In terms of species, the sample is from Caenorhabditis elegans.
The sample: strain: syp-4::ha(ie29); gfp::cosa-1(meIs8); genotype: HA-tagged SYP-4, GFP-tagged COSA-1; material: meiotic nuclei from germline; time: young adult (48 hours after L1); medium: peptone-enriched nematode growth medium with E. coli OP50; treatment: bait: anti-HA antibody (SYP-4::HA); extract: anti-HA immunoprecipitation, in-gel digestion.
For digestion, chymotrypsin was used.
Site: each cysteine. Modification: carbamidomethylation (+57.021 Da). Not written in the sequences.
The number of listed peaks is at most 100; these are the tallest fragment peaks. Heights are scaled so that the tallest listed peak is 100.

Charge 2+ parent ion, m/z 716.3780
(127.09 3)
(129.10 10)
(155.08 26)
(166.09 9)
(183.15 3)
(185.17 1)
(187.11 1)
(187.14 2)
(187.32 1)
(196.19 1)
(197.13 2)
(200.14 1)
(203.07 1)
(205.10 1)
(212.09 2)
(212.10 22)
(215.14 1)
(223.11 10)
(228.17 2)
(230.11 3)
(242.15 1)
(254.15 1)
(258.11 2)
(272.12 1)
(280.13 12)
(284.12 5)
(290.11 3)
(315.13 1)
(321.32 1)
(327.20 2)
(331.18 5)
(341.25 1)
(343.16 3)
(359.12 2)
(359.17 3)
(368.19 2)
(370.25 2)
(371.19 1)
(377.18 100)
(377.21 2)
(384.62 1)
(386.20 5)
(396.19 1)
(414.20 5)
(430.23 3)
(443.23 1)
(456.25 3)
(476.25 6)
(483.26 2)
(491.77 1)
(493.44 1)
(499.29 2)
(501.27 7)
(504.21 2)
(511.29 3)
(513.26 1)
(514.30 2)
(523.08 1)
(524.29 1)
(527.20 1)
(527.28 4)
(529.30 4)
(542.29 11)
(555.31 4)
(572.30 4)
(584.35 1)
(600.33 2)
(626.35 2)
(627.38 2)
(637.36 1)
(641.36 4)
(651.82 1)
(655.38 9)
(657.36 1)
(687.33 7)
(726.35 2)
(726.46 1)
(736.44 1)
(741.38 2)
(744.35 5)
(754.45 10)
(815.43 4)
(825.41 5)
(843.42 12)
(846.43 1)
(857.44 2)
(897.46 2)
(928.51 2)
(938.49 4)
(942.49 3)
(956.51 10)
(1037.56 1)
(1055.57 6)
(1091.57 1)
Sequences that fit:
#1 DSVKAADGVIVPGGF	almost certain, 99%
Modifications: none; Formula: C64H102N16O21; Theoretical neutral mass: 1430.7405 Da; Error: +0.6 ppm; Intensity explained: 67%; Cleavages seen: 12 of 14; Protein: CTP synthase (ctps-1, A0A8S4QD99); Residues: 386-400; Protein's organism: Caenorhabditis elegans; Observed mass: 1430.741 Da; Order not shown by the fragments: D1-S2, V3-K4
Ions assigned: 166.09: y1, 223.11: y2, 280.13: y3, 377.18: y4, 476.25: y5, 203.07: b2, 430.23: b4, 501.27: b5, 572.30: b6, 687.33: b7, 744.35: b8, 843.42: b9, 956.51: b10, 1055.57: b11, 205.10: y2-H2O, 359.17: y4-H2O, 284.12: b3-H2O, 483.26: b5-H2O, 726.35: b8-H2O, 825.41: b9-H2O, 938.49: b10-H2O, 1037.56: b11-H2O, 815.43: a9, 928.51: a10, 127.09: int PG-CO, 155.08: int PG, 187.11: int SV, 197.13: int VP, 200.14: int KA, 212.10: int PGG, 228.17: int VK, 254.15: int VPG, 258.11: int AAD, 272.12: int DGV, 315.13: int AADG, 343.16: int ADGV, 370.25: int VKAA, 386.20: int KAAD